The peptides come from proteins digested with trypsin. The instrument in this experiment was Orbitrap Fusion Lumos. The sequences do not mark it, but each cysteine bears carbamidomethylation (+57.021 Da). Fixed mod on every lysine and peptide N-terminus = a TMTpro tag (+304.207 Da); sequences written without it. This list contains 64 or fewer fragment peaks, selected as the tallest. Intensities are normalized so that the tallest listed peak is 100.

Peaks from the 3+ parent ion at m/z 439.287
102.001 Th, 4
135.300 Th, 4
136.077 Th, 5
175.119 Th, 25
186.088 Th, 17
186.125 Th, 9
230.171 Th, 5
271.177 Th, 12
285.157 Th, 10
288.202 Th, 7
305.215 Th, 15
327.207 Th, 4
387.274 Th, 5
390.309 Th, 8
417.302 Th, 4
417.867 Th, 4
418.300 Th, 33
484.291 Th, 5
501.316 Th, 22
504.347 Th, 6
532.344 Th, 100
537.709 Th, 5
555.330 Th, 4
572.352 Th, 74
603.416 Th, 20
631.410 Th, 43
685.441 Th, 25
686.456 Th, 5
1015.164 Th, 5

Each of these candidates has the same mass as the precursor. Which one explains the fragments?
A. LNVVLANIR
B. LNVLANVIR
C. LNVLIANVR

(B)
The matched b and y ions number 6 for A, 9 for B and 6 for C.

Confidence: 0.99
Annotated peaks: 175.119 [y1] | 186.088 [int. AN] | 271.177 [y2-NH3] | 285.157 [int. ANV] | 288.202 [y2] | 305.215 [whole tag] | 327.207 [int. NVL] | 387.274 [y3] | 390.309 [a1] | 418.300 [b1] | 484.291 [y4-NH3] | 501.316 [y4] | 504.347 [a2] | 532.344 [b2] | 555.330 [y5-NH3] | 572.352 [y5] | 603.416 [a3] | 631.410 [b3] | 685.441 [y6]